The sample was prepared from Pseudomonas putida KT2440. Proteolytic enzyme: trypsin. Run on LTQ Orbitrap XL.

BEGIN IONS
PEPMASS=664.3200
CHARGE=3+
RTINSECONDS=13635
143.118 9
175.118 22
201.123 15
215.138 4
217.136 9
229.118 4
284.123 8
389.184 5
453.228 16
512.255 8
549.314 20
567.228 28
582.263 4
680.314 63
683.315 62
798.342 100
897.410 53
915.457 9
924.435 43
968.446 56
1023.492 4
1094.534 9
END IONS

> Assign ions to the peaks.
175.118: y1 +R
453.228: y3 +FM
582.263: y4 +E
683.315: y5 +T
798.342: y6 +D
897.410: y7 +V
968.446: y8 +A
567.228: b4
284.123: b4^2
680.314: b5 +L
389.184: b6^2 +P
924.435: b7 +F
1023.492: b8 +V
512.255: b8^2
1094.534: b9 +A

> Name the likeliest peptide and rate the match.
1. DWHQLPFVAVDTEFMR [0.99]

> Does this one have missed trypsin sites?
No, none.

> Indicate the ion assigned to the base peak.
m/z 798.342 is y6: the last 6 residues (DTEFMR), charge 1+.